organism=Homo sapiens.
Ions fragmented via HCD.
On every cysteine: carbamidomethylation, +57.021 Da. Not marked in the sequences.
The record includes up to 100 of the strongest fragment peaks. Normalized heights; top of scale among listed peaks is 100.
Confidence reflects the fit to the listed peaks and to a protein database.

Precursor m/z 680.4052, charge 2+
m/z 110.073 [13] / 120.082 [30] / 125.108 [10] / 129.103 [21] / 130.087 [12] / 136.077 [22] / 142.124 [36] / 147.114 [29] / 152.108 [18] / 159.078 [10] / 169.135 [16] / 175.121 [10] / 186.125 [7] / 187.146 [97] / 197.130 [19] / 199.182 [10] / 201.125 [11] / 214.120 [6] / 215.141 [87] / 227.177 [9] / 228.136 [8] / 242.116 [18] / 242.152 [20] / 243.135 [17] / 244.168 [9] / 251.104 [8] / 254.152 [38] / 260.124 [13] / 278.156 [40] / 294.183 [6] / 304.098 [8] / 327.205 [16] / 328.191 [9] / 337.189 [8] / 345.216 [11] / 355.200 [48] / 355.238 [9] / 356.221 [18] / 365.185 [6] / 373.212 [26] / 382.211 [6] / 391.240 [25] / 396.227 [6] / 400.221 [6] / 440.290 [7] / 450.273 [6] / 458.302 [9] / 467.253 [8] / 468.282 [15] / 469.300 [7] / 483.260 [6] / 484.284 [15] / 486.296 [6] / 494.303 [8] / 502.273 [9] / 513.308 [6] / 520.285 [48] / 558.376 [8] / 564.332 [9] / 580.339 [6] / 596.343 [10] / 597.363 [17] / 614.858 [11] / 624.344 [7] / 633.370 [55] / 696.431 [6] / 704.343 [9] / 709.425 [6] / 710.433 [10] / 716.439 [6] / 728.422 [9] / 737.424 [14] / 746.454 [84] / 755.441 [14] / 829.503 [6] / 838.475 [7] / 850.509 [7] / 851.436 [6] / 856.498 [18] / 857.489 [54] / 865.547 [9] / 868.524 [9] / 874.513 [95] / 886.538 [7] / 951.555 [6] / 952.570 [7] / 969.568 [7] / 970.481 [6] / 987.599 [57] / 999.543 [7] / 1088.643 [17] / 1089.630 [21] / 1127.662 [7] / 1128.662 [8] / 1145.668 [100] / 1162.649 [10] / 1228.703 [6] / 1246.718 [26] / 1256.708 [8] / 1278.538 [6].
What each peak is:
147.114 → y1 +K
278.156 → y2 +M
391.240 → y3 +I
520.285 → y4 +E
633.370 → y5 +L
746.454 → y6 +L
874.513 → y7 +Q
987.599 → y8 +I
494.303 → y8++
1088.643 → y9 +T
1145.668 → y10 +G
1246.718 → y11 +T
215.141 → b2 +LT
373.212 → b4 +GT
486.296 → b5 +I
969.568 → b9
129.103 → y1-H2O
130.087 → y1-NH3
502.273 → y4-H2O
856.498 → y7-H2O
857.489 → y7-NH3
1127.662 → y10-H2O
564.332 → y10-H2O++
1228.703 → y11-H2O
614.858 → y11-H2O++
197.130 → b2-H2O
254.152 → b3-H2O
355.200 → b4-H2O
468.282 → b5-H2O
596.343 → b6-H2O
709.425 → b7-H2O
951.555 → b9-H2O
187.146 → a2
244.168 → a3
345.216 → a4
458.302 → a5
159.078 → internal-TG
199.182 → internal-LL-CO
227.177 → internal-LL
242.116 → internal-TGT-H2O
242.152 → internal-IQ
243.135 → internal-LE
260.124 → internal-TGT
355.238 → internal-IQL
356.221 → internal-LLE
400.221 → internal-GTIQ
484.284 → internal-QLLE
1128.662 → y10-H2O iso1
Interpretation: LTGTIQLLEIMK, probability 99%
Calculated monoisotopic mass: 1358.7843 Da
Precursor mass error: +8.5 ppm
Explained intensity: 71%
Bonds covered: 11 of 11
Taxon: Homo sapiens
Precursor neutral mass: 1358.796 Da